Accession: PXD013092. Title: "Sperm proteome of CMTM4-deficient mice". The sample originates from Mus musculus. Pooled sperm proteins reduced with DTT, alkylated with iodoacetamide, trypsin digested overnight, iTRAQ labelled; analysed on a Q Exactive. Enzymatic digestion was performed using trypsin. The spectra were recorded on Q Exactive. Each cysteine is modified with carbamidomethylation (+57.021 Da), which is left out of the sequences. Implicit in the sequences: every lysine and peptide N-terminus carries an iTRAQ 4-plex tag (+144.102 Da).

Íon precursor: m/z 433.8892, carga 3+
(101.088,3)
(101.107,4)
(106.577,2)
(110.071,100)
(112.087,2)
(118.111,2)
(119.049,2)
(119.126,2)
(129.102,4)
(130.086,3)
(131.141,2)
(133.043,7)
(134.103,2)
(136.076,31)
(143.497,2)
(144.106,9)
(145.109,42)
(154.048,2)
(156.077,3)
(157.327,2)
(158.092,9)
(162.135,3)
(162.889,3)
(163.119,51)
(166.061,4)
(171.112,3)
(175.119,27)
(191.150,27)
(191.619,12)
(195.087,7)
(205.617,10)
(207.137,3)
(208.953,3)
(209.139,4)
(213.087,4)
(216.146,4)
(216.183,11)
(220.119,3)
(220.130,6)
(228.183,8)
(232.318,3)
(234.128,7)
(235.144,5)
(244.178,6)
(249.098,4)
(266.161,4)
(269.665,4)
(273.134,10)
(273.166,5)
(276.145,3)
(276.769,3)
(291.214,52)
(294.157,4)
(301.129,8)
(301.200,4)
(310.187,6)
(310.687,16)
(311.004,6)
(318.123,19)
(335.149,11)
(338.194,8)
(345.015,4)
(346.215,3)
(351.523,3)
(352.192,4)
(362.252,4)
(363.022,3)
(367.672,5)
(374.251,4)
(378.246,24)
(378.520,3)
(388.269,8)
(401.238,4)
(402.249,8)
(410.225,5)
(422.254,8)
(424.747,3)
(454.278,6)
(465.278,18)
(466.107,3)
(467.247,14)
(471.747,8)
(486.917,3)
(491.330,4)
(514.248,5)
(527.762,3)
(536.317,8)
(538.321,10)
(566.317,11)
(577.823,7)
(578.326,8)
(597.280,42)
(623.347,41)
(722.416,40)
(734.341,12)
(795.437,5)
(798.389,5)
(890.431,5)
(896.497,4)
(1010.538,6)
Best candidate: QHGVHYVCR (0.99)
Error: +2.6 ppm
Matched intensity: 40%
Cleavages seen: 7 of 8
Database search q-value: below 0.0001
Organism: Mus musculus
Order taken from the database: Y6-V7
Fragment ions: [(110.071, "immonium H"), (112.087, "immonium R-NH3"), (133.043, "immonium C(cam)"), (136.076, "immonium Y"), (145.109, "cleaved tag"), (158.092, "y1-NH3"), (175.119, "y1"), (205.617, "b2++"), (234.128, "b3++"), (273.166, "b1"), (294.157, "int. HGV"), (318.123, "y2-NH3"), (335.149, "y2"), (352.192, "b5++"), (367.672, "y5++"), (410.225, "b2"), (467.247, "b3"), (514.248, "y8++"), (538.321, "a4"), (566.317, "b4"), (597.280, "y4"), (734.341, "y5"), (890.431, "y7")]